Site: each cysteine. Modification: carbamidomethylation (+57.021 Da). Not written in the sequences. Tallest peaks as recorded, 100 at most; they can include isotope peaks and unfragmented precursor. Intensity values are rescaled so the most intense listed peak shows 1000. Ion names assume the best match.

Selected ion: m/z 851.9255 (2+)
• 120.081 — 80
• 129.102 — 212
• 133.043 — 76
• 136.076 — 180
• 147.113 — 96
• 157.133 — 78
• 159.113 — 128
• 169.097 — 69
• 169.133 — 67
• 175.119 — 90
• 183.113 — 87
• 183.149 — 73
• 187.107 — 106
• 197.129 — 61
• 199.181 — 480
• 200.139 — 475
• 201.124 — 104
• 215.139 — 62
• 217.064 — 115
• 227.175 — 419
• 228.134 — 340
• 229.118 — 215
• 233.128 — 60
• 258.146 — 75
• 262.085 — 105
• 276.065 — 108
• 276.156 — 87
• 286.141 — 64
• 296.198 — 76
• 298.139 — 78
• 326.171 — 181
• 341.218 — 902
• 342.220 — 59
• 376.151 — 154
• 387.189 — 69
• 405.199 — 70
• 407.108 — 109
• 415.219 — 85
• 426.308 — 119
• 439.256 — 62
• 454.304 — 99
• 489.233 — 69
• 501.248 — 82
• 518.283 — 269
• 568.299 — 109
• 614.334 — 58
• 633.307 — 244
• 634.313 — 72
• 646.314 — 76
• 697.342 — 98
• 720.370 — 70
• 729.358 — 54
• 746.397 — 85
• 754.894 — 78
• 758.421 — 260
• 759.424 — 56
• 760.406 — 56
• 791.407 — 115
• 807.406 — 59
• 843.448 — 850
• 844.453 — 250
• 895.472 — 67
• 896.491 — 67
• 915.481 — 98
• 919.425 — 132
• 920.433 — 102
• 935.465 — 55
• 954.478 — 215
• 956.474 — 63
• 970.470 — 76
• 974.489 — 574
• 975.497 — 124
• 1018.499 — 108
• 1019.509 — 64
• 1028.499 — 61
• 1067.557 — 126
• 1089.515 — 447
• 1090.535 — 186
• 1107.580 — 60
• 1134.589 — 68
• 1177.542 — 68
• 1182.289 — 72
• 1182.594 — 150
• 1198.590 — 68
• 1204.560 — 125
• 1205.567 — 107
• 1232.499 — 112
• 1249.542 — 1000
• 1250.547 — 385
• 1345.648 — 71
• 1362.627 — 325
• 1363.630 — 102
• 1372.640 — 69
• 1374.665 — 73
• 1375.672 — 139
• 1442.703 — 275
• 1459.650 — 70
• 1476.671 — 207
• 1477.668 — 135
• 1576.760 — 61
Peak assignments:
147.11,y1 +K
276.16,y2 +E
405.20,y3 +E
518.28,y4 +L
633.31,y5 +D
746.40,y6 +I
843.45,y7 +P
974.49,y8 +M
1089.52,y9 +D
1249.54,y10 +C
1362.63,y11 +I
1476.67,y12 +N
227.18,b2 +IL
341.22,b3 +N
454.30,b4 +I
614.33,b5 +C
729.36,b6 +D
129.10,y1-18
258.15,y2-18
387.19,y3-18
956.47,y8-18
1459.65,y12-17
199.18,a2
426.31,a4
200.14,int. LN-28
201.12,int. ID-28
228.13,int. LN
229.12,int. ID
276.07,int. CD
326.17,int. PID
407.11,int. CDM
439.26,int. PIDL
501.25,int. LNIC
568.30,int. PIDLE
697.34,int. PIDLEE
133.04,immonium C(cam)
342.22,b3 isotope
634.31,y5 isotope
844.45,y7 isotope
975.50,y8 isotope
1250.55,y10 isotope
1363.63,y11 isotope
1477.67,y12 isotope
Possible identities:
#1 ILNICDMPIDLEEK: 0.99
Modified residues: only the fixed ones
Molecular formula: C73H123N17O25S2
Calculated mass: 1701.8317 Da
Mass error: +2.8 ppm
Matched intensity: 64%
Bond coverage: 12 of 13
From protein: Maltose-6'-phosphate glucosidase MalH (malH, B0MHY0)
Position in protein: 190-203
Neutral mass: 1701.836 Da
Order taken from the database: none
Probably co-isolated: M(ox)NPYDLYALETAMR, charge 2, m/z 852.39; its peaks: y1 175.12, b2 262.09, y6 720.37, y7 791.41, y8 954.48, y9 1067.56, y11 1345.65, y12 1442.70

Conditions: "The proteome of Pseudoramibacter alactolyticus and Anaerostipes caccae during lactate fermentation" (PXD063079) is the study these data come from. The study's record names Anaerostipes caccae and Pseudoramibacter alactolyticus. Sample conditions: material: cells; time: mid-exponential phase. For digestion, trypsin was used. Spectra were acquired by HCD fragmentation; the instrument was Q Exactive.